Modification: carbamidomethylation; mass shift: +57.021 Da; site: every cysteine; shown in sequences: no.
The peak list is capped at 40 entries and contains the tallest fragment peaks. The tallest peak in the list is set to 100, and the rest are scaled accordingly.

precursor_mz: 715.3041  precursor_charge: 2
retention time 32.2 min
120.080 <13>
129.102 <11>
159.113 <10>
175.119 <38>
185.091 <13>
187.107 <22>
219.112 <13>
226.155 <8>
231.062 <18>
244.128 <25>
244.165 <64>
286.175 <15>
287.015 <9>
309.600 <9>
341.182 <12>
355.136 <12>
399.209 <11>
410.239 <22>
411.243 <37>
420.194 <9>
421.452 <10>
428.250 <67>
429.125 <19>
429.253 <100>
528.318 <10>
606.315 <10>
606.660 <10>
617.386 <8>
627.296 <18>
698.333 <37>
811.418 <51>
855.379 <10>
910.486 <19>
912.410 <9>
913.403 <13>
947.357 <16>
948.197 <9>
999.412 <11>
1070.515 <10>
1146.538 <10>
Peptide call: DDECVLANNSHR, very likely
PTMs: only the fixed ones; Molecular formula: C55H88N20O23S; Share of listed intensity explained: 25%; Bonds covered: 8 of 11; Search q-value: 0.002; Protein: Dystonin (DST, Q03001); Location: 908-919; Order not shown by the fragments: S10-H11
Ions assigned:
m/z 175.119: y1+
m/z 399.209: y3+
m/z 627.296: y5+
m/z 698.333: y6+
m/z 811.418: y7+
m/z 910.486: y8+
m/z 1070.515: y9+
m/z 231.062: b2+

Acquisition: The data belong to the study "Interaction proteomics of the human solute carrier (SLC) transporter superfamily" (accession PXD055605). Species: Homo sapiens. Recorded for this sample: strain: HEK 293 Jump In T-REx; material: cells; genotype: overexpression of strep-HA-tagged SLC15A3; treatment: doxycycline induction; dose: 1 µg/mL doxycycline; time: 24 h induction; medium: high-glucose DMEM with 10% FBS; extract: StrepTactin affinity purification. The protease here was trypsin. These are HCD spectra acquired on Q Exactive.